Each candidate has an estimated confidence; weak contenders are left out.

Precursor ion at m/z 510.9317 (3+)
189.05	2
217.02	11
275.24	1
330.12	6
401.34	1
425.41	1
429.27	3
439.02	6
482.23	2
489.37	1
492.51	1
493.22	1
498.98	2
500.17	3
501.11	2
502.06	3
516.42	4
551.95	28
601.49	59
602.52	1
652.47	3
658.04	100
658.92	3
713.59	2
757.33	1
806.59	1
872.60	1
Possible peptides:
  SEIVAPPNFADDKK, 0.90
Modifications: none
Chemical formula: C68H107N17O23
Calculated mass: 1529.7726 Da
Explained intensity: 88%
Species: Butyrivibrio fibrisolvens
Measured neutral mass: 1529.773 Da
Residues whose order the peaks leave open: S1-E2, P6-K14
What each peak is:
189.05	2 [a2]
217.02	11 [b2]
275.24	1 [?]
330.12	6 [b3]
401.34	1 [?]
425.41	1 [?]
429.27	3 [b4]
439.02	6 [y12+++]
482.23	2 [?]
489.37	1 [?]
492.51	1 [?]
493.22	1 [?]
498.98	2 [?]
500.17	3 [b5]
501.11	2 [?]
502.06	3 [?]
516.42	4 [y9++]
551.95	28 [y10++]
601.49	59 [y11++]
602.52	1 [?]
652.47	3 [?]
658.04	100 [y12++]
658.92	3 [?]
713.59	2 [?]
757.33	1 [?]
806.59	1 [?]
872.60	1 [?]

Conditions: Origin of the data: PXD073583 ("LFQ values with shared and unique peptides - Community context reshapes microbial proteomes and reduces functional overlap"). The sample: medium: YCFA medium. Protein cleavage by trypsin. How were the ions fragmented? By CID. Fragments were measured at unit resolution, so match them within 0.5 m/z.